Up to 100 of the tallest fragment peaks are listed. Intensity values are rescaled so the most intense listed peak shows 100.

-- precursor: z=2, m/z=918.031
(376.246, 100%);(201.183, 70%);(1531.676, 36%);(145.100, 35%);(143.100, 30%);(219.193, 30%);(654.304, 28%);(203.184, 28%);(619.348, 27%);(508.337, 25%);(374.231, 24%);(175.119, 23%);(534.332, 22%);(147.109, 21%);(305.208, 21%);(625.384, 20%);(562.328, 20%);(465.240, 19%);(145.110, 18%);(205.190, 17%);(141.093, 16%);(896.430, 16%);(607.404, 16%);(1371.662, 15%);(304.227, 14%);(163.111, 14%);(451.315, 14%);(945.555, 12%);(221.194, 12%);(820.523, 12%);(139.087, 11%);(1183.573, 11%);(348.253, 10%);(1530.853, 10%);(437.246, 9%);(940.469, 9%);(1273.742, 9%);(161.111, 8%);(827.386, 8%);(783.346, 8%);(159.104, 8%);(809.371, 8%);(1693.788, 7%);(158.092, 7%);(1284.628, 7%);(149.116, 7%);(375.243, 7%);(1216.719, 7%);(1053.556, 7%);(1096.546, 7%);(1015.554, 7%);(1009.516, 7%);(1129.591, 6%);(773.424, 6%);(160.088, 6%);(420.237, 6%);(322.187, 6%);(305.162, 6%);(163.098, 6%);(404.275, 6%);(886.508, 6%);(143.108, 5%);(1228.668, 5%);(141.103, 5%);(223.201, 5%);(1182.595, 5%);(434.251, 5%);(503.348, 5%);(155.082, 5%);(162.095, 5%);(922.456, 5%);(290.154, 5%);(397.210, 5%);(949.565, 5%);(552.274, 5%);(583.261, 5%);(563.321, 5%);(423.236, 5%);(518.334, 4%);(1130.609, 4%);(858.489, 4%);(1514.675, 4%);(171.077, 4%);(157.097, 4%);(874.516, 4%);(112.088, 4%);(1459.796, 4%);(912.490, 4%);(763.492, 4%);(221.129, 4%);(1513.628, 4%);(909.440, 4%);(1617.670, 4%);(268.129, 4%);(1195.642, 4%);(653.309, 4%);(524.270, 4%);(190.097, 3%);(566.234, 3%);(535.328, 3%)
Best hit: (itraq8)-AWGPGLEGGVVGK(itraq8)
ID confidence: almost certain
Could also be: none
Molecular formula: C70[13C]14H135N21[15N]2O22; Monoisotopic mass: 1834.0562 Da; Cleavages seen: 11 of 12; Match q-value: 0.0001; Organism: Homo sapiens
Explained peaks: 451.32 (y1), 508.34 (y2), 607.40 (y3), 763.49 (y5), 820.52 (y6), 949.57 (y7), 1216.72 (y10), 1273.74 (y11), 1459.80 (y12), 376.25 (b1), 562.33 (b2), 619.35 (b3), 773.42 (b5), 886.51 (b6), 1015.55 (b7), 1129.59 (b9), 1228.67 (b10), 348.25 (a1), 534.33 (a2), 397.21 (internal PGLE)
Probably co-isolated: (itraq8)-C(cam)STSSLLEAC(cam)TFR, 2+, precursor 918.45. Ions: 175.12 (y1), 322.19 (y2), 423.24 (y3), 552.27 (b2), 583.26 (y4), 654.30 (y5), 783.35 (y6), 827.39 (b5), 896.43 (y7), 940.47 (b6), 1009.52 (y8), 1053.56 (b7), 1096.55 (y9), 1182.60 (b8), 1183.57 (y10), 1284.63 (y11), 1371.66 (y12)

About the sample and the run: The sample was sourced from Homo sapiens. The sample: material: uterosacral ligament connective tissue. Digested with trypsin. Data were collected on Q Exactive.